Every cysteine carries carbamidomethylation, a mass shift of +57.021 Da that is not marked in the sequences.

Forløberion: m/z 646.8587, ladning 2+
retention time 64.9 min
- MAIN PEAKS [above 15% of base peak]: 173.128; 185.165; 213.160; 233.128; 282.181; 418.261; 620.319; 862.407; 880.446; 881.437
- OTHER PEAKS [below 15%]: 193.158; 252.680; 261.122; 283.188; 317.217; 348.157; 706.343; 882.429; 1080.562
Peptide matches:
* LVSIPYSDTGLK (0.90)
Precursor error: +0.4 ppm
Cleavages seen: 5 of 11
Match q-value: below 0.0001
Protein: Chromosomal replication initiator protein DnaA (dnaA, Q04N63)
Residues: 105-116
Precursor neutral mass: 1291.703 Da
Order not shown by the fragments: L1-V2, S3-I4, P5-Y6, S7-D8, G10-K12
Assignments: 185.165 -> a2, 880.446 -> y8, 282.181 -> b3-H2O, 213.160 -> b2, 418.261 -> y4, 620.319 -> y6, 233.128 -> int(PY-CO), 317.217 -> y3, 1080.562 -> y10, 261.122 -> int(PY), 348.157 -> int(PYS)

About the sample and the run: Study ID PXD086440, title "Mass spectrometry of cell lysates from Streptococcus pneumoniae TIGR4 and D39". Species listed for the study: Streptococcus pneumoniae TIGR4 and Streptococcus pneumoniae D39. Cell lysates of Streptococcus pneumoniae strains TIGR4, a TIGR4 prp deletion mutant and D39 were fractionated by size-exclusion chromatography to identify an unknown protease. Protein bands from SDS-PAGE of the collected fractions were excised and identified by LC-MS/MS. Conditions of this sample: strain: TIGR4; genotype: wild type; material: cell lysate; extract: size-exclusion fractions 4-5, >10 kDa, SDS-PAGE band. Proteins were digested with trypsin. Instrument of acquisition: Q Exactive HF.